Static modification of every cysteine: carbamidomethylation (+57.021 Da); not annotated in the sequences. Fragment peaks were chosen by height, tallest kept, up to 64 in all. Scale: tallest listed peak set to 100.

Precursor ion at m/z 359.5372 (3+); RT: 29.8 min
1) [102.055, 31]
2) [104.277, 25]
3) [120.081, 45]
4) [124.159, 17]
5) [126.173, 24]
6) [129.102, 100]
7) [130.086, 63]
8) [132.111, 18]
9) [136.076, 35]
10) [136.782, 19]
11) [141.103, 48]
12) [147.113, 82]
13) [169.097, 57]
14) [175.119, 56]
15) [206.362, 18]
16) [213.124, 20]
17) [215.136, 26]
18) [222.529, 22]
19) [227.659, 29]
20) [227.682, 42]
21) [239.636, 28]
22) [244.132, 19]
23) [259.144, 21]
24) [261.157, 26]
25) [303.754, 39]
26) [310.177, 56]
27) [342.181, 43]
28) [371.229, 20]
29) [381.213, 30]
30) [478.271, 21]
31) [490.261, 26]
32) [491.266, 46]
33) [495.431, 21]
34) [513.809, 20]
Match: KLEEVPAYK
ID confidence: 0.99
Elemental formula: C50H81N11O15
Explained intensity: 39%
Cleavages seen: 5 of 8
Protein: GH11341p (Rpn5, Q9V3Z4)
Organism: Drosophila melanogaster
Order not shown by the fragments: K1-E3, E4-V5
Assigned peaks: 102.055 imm. E; 129.102 y1-H2O; 130.086 y1-NH3; 136.076 imm. Y; 147.113 y1; 239.636 y4++; 310.177 y2; 371.229 b3; 381.213 y3; 478.271 y4

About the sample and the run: The sample is from Drosophila melanogaster. Sample details: extract: affinity pull-down. Proteins were digested with trypsin. Recorded with HCD fragmentation (instrument: Q Exactive).